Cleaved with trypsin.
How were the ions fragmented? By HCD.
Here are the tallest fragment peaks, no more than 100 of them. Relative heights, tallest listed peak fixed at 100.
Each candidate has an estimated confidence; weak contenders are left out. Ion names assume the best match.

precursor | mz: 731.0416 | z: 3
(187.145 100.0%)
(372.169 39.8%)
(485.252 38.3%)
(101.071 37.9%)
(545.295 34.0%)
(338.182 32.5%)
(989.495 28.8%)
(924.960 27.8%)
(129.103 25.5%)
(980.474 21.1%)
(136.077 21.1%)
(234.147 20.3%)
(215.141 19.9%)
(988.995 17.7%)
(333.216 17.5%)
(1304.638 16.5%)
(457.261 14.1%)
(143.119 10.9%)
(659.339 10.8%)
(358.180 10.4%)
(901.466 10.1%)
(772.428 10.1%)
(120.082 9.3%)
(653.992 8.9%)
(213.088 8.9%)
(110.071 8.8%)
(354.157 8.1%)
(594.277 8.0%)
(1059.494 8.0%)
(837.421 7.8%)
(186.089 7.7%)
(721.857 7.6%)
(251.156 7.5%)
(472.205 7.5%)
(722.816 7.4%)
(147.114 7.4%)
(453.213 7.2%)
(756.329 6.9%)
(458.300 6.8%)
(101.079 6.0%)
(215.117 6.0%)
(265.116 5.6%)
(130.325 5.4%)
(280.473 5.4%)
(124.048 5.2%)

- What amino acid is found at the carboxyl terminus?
  Lysine, symbol K.

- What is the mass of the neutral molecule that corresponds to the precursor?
  The neutral mass is 2190.103 Da, from (m/z − 1.00728) × 3.

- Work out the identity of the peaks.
  147.114	y1 +K
234.147	y2 +S
333.216	y3 +V
545.295	y5 +PD
659.339	y6 +N
772.428	y7 +L
901.466	y8 +E
924.960	y16(2+)
988.995	y17(2+) +Q
215.141	b2 +TL
129.103	y1-18
980.474	y17-17(2+)
187.145	a2
186.089	int. QG
213.088	int. PD
101.071	immonium Q
136.077	immonium Y
989.495	y17(2+) isotope

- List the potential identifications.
  TLQGQSYRDQLELNPDVSK
Conf.: 99%

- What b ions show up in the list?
  b2.